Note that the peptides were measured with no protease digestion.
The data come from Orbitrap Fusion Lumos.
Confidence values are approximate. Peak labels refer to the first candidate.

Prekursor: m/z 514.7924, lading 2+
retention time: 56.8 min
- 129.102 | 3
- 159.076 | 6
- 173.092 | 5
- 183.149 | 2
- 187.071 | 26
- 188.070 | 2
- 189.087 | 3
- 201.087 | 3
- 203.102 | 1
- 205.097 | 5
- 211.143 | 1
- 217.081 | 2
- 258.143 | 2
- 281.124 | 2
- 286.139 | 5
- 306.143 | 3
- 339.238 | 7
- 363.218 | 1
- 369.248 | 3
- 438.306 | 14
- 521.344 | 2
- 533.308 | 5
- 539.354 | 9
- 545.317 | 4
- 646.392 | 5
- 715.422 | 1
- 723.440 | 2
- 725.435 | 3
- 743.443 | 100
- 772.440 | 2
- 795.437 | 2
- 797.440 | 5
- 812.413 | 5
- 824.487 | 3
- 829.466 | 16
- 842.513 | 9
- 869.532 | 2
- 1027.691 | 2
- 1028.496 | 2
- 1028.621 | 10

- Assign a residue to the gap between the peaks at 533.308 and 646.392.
  It works out to 113.084, which fits leucine or isoleucine (L/I) (residue mass 113.084).

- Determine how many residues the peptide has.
  Residues: 9.

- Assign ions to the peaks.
  205.097: y1
306.143: y2
533.308: y4
646.392: y5
743.443: y6
842.513: y7
187.071: b2
286.139: b3
723.440: b7
824.487: b8
725.435: y6-H2O
363.218: y6-H2O 2+
159.076: a2
258.143: a3
183.149: int. PI-CO
211.143: int. PI
339.238: int. PIK
438.306: int. VPIK
539.354: int. PIKVT

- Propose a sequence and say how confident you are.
  GEVPIKVTW
Est. probability: 0.99

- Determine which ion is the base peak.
  The ion y6 gives the peak at m/z 743.443; it corresponds to the last 6 residues (PIKVTW), charge 1+.

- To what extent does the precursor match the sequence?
  Calc. m/z 514.7924, error 0.0 ppm.

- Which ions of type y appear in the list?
  y1, y2, y4, y5, y6 and y7.